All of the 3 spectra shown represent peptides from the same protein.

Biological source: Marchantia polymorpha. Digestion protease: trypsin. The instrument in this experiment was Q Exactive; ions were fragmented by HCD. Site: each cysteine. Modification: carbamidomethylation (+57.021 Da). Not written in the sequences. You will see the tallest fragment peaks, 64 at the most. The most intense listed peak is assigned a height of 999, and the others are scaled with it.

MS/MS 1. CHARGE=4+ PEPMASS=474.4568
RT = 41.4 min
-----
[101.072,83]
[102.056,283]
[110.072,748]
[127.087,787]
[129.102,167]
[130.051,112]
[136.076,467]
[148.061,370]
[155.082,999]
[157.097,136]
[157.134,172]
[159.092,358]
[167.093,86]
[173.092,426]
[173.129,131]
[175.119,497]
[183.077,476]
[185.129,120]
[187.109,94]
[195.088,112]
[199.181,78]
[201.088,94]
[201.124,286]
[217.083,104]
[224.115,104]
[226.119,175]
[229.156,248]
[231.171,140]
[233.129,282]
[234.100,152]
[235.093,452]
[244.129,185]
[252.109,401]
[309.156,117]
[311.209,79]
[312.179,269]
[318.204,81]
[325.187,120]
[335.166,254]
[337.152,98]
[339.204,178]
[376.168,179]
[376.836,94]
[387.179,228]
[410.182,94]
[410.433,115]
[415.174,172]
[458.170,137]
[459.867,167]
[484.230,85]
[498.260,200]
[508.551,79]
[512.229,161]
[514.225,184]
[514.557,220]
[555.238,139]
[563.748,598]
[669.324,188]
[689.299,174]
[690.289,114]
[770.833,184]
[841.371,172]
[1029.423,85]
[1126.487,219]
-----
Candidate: EAGPYGGHPGMGDGNWHR
Assignment confidence: 0.99
Labelled peaks: 175.119 [y_1], 312.179 [y_2], 498.260 [y_3], 669.324 [y_5], 335.166 [y_5 2+], 841.371 [y_7], 1029.423 [y_9], 1126.487 [y_10], 563.748 [y_10 2+], 376.168 [y_10 3+], 689.299 [y_13 2+], 459.867 [y_13 3+], 770.833 [y_14 2+], 514.225 [y_14 3+], 410.182 [y_15 4+], 201.088 [b_2], 555.238 [y_10-NH3 2+], 183.077 [b_2-H2O], 337.152 [b_4-H2O], 102.056 [a_1], 173.092 [a_2], 127.087 [internal-GP-CO], 155.082 [internal-GP], 167.093 [internal-GH-CO], 195.088 [internal-GH], 226.119 [internal-AGP], 252.109 [internal-GGH], 415.174 [internal-YGGH], 458.170 [internal-PGMGD], 512.229 [internal-PYGGH], 110.072 [Imm-H], 136.076 [Imm-Y], 159.092 [Imm-W], 410.433 [y_15 4+ isotope], 514.557 [y_14 3+ isotope]

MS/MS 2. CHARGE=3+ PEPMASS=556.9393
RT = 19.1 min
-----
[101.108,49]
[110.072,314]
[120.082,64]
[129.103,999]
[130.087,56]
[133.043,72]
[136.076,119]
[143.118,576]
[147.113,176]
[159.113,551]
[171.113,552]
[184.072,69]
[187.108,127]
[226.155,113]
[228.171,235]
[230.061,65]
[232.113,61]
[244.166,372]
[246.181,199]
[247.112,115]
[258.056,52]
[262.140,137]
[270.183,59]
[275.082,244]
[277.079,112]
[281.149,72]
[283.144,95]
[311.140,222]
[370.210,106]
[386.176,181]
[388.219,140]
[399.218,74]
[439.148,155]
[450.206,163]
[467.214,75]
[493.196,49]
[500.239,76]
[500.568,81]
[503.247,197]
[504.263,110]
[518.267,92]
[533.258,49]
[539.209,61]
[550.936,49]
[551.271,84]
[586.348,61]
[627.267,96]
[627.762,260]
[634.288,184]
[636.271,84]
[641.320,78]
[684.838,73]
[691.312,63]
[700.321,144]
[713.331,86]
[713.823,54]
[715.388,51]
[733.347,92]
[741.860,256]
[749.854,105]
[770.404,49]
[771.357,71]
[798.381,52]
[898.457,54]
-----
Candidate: SVNSHDGEKEWRPK
Assignment confidence: 0.99
Labelled peaks: 147.113 [y_1], 244.166 [y_2], 586.348 [y_4], 715.388 [y_5], 641.320 [y_10 2+], 684.838 [y_11 2+], 741.860 [y_12 2+], 187.108 [b_2], 713.331 [b_12 2+], 129.103 [y_1-H2O], 130.087 [y_1-NH3], 226.155 [y_2-H2O], 733.347 [y_12-NH3 2+], 283.144 [b_3-H2O], 159.113 [a_2], 550.936 [parent-H2O 3+], 551.271 [parent-NH3 3+], 101.108 [Imm-K], 110.072 [Imm-H]

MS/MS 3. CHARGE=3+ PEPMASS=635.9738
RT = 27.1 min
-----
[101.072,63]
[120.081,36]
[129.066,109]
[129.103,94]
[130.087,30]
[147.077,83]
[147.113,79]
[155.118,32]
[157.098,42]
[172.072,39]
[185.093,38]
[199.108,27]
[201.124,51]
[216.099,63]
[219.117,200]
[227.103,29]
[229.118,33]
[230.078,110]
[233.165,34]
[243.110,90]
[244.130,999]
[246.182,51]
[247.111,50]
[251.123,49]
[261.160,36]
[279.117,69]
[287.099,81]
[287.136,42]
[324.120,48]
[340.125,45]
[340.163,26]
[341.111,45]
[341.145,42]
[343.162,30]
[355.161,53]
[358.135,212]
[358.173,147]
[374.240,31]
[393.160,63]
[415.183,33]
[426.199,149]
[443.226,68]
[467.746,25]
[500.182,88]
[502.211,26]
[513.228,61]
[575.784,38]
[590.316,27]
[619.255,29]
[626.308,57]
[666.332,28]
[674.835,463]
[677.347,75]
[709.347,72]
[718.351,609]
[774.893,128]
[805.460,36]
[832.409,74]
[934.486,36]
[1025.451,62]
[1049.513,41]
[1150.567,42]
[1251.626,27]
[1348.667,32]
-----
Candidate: AGNDISPTTDEKSSEQVK
Assignment confidence: 0.99
Labelled peaks: 147.113 [y_1], 246.182 [y_2], 374.240 [y_3], 590.316 [y_5], 677.347 [y_6], 934.486 [y_8], 467.746 [y_8 2+], 1049.513 [y_9], 1150.567 [y_10], 575.784 [y_10 2+], 626.308 [y_11 2+], 1348.667 [y_12], 674.835 [y_12 2+], 718.351 [y_13 2+], 774.893 [y_14 2+], 832.409 [y_15 2+], 129.066 [b_2], 243.110 [b_3], 358.135 [b_4], 129.103 [y_1-H2O], 130.087 [y_1-NH3], 709.347 [y_13-H2O 2+], 340.125 [b_4-H2O], 341.111 [b_4-NH3], 101.072 [a_2], 157.098 [internal-SP-CO], 172.072 [internal-GN], 185.093 [internal-SP], 199.108 [internal-PT], 201.124 [internal-IS], 229.118 [internal-DI], 230.078 [internal-ND], 287.099 [internal-GND], 343.162 [internal-NDI], 415.183 [internal-PTTD]

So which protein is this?
BAT2 N-terminal domain-containing protein (AXG93_1487s1160, A0A176WN51).